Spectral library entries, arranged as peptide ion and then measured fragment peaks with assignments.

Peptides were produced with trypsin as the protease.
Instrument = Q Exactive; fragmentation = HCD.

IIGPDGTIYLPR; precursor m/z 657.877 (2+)
96.874, 12
101.072, 12
102.056, 10
110.072, 12
120.081, 66
127.087, 13
129.102, 47
136.076, 100 <Y immonium>
143.118, 43
147.113, 11
155.082, 17
159.077, 10
171.113, 14
173.128, 9
175.119, 32 <y1>
185.129, 7
199.181, 71 <a2>
200.140, 11
201.123, 15
213.087, 7
227.103, 8
227.176, 20 <b2>
235.144, 82
237.123, 33
263.139, 30
265.118, 14
270.108, 12 <internal GPD>
272.169, 20 <y2>
283.140, 13
286.141, 8
300.156, 12
314.158, 18
329.182, 7
334.140, 9
338.677, 7
346.177, 8
364.188, 8
385.257, 9 <y3>
401.216, 15
405.177, 8
431.241, 9
485.196, 10
516.281, 21 <y9 2+>
516.793, 8
535.787, 15 <y10-H2O 2+>
544.790, 22 <y10 2+>
548.320, 21 <y4>
601.293, 8
627.309, 40
661.405, 15 <y5>
688.326, 15
740.344, 7
759.364, 14
770.426, 15
819.473, 19 <y7>
830.387, 7
884.465, 8
931.411, 22
934.500, 13 <y8>
1031.551, 11 <y9>
1032.451, 20
1088.574, 54 <y10>
1124.546, 12
1179.534, 8
ID confidence: 99%

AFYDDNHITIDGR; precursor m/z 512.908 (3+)
110.072, 7 <H immonium>
120.081, 100 <F immonium>
129.102, 12
136.076, 48 <Y immonium>
143.118, 10
147.113, 10
152.071, 9
154.098, 9
155.081, 11
157.134, 12
172.107, 9
175.119, 29 <y1>
182.093, 7
183.076, 14
183.112, 10
185.129, 8
191.118, 66 <a2>
200.139, 41
201.086, 7
201.123, 10
217.134, 10
219.113, 20 <b2>
228.134, 12
232.141, 42 <y2>
233.128, 9
245.129, 8
266.113, 6
312.118, 20
366.723, 16
383.155, 9
409.229, 7
438.732, 27
456.246, 10
460.251, 9 <y4>
476.265, 28
478.261, 7
503.254, 90
520.759, 14 <y9 2+>
522.304, 11
545.306, 12
561.300, 31 <y5>
578.271, 18 <y10 2+>
589.393, 8
612.409, 23
616.342, 22
617.232, 8
623.336, 13
624.337, 27
625.332, 7
635.385, 7
645.226, 7
651.287, 14 <y11-NH3 2+>
659.806, 44 <y11 2+>
674.385, 20 <y6>
688.460, 7
693.379, 11
694.372, 15
695.374, 20
727.435, 12
732.442, 39
779.408, 24
798.474, 28
824.415, 29
907.500, 6
ID confidence: 99%

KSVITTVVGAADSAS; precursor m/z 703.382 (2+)
101.071, 42
120.081, 12
129.103, 18
136.076, 22
141.066, 5
147.113, 4
159.076, 39 <y2-H2O>
172.108, 35
177.087, 11 <y2>
187.071, 22
189.087, 7
200.103, 30 <internal GAA>
203.067, 10
244.093, 22
246.109, 10 <y3-H2O>
256.093, 31 <internal ADS-H2O>
274.103, 12 <internal ADS>
299.135, 10
299.171, 7 <internal VGAA>
315.130, 14 <internal GAAD>
327.130, 40
328.162, 9
331.703, 9
345.140, 27 <internal AADS>
384.151, 8
385.185, 15
402.164, 8
404.218, 4
428.287, 17 <b4>
439.240, 8
443.273, 13 <b9 2+>
462.198, 10
478.792, 18 <b10 2+>
490.193, 23
508.204, 7
514.312, 12 <b11 2+>
526.274, 24
565.345, 8
578.234, 6 <y7>
589.257, 9
594.816, 7
595.322, 7
615.342, 10 <b13 2+>
662.398, 25
673.341, 13
686.340, 8
694.359, 11
729.452, 29 <b7>
730.358, 63
785.410, 7
801.400, 100
807.424, 31
828.521, 33 <b8>
885.538, 21 <b9>
900.468, 56
908.473, 27
956.579, 26 <b10>
1027.616, 13 <b11>
1063.532, 48
1078.583, 18
1142.628, 8
1164.569, 4
1189.605, 9
1221.592, 9
ID confidence: 99%

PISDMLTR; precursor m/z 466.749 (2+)
70.066, 100 <P immonium>
72.082, 30
74.061, 8 <T immonium>
80.262, 4
84.045, 5
84.081, 10
86.097, 95 <L/I immonium>
88.040, 4 <D immonium>
96.875, 11
101.071, 5
102.055, 4
104.054, 5 <M immonium>
110.072, 14
113.071, 6
115.087, 4
120.081, 15
129.102, 14
130.087, 4
136.076, 18
147.113, 11
154.050, 4
157.061, 4
159.092, 4
169.097, 3
171.076, 7
171.149, 5
173.129, 3 <internal IS-CO>
175.119, 18 <y1>
183.114, 5 <internal IS-H2O>
183.149, 91 <a2>
185.165, 4
186.123, 4
201.124, 28 <internal IS>
211.144, 21 <b2>
216.134, 5
228.134, 14
229.117, 4
235.144, 16
263.139, 10
285.134, 6
345.224, 5
370.228, 6
402.709, 4
411.716, 7
457.742, 4 <prec-H2O 2+>
460.251, 5
474.267, 19
476.252, 6
485.259, 12
520.293, 18 <y4>
541.793, 5
559.316, 13
573.337, 9
574.248, 4
635.320, 7 <y5>
643.413, 4
672.405, 21
685.362, 16
686.351, 5
687.443, 5
704.374, 11
722.351, 80 <y6>
818.423, 4
835.437, 19 <y7>
ID confidence: 98%